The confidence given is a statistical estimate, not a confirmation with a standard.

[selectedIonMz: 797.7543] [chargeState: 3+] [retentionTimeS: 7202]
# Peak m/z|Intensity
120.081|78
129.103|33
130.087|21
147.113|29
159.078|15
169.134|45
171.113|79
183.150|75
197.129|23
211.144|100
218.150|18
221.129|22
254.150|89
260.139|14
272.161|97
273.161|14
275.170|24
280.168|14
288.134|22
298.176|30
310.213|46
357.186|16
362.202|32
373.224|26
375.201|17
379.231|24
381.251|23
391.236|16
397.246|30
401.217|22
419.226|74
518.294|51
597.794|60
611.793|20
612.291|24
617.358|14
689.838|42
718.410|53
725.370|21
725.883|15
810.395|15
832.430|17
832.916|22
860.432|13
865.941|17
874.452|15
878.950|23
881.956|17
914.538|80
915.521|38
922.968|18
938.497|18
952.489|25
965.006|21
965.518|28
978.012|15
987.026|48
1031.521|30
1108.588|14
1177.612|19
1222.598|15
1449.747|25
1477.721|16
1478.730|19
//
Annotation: 147.113 y1 +K | 218.150 y2 +A | 275.170 y3 +G | 362.202 y4 +S | 518.294 y6 +VG | 617.358 y7 +V | 718.410 y8 +T | 914.538 y10 +PV | 832.430 y18^2+ | 881.956 y19^2+ +V | 938.497 y20^2+ +L | 987.026 y21^2+ +P | 171.113 b2 +IG | 272.161 b3 +T | 419.226 b4 +F | 1222.598 b12 | 1477.721 b15 +VGV | 129.103 y1-H2O | 130.087 y1-NH3 | 978.012 y21-H2O^2+ | 254.150 b3-H2O | 401.217 b4-H2O | 391.236 a4 | 1449.747 a15 | 159.078 internal-GT | 169.134 internal-VP-CO | 183.150 internal-PL-CO | 197.129 internal-VP | 211.144 internal-PL | 280.168 internal-PVT-H2O | 298.176 internal-PVT | 310.213 internal-PLV | 381.251 internal-PLVA | 397.246 internal-VPVT | 120.081 immonium F | 1478.730 b15 isotope
Peptide candidates:
  IGTFPLVAAANEVGVPVTVVGSGAK + a calcium ion in place of two protons (+37.947 Da) (site open) (90%)

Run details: The specimen is from Haloferax volcanii. Nickel-chelating Sepharose affinity eluates dialyzed, trypsin digested, C18 desalted; nanoLC on 50 cm C18 column, Orbitrap Velos Pro, data-dependent CID or HCD MS/MS; Proteome Discoverer SEQUEST search. Recorded for this sample: material: cytoplasmic extract, nickel affinity eluate; extract: His6-tag co-affinity isolation, tryptic digest. The protease used was trypsin. Instrument: LTQ Orbitrap Velos (fragmentation by HCD).